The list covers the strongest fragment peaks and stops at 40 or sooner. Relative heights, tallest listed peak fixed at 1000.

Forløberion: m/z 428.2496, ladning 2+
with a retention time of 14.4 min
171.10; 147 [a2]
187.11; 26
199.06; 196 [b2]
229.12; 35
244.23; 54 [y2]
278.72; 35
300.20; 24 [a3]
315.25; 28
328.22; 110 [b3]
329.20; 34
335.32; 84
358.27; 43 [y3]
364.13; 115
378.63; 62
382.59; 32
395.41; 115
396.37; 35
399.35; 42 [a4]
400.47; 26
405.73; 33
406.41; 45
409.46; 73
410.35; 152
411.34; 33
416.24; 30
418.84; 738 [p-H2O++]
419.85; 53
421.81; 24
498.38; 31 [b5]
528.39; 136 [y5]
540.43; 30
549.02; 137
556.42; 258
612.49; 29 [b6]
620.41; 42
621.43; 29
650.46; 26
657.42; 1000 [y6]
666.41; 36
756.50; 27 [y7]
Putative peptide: VVEVANPK
Match confidence: confident, 99%
Alternative assignments: n/a
Modifications: none; Elemental formula: C38H66N10O12; Monoisotopic mass: 854.4862 Da; Precursor error: -1.8 ppm; Explained intensity: 61%; Neutral mass: 854.485 Da

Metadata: The peptides result from digestion with trypsin. For these measurements the instrument was LTQ Orbitrap Velos and fragmentation was done by CID. Fragment tolerance: 0.5 m/z.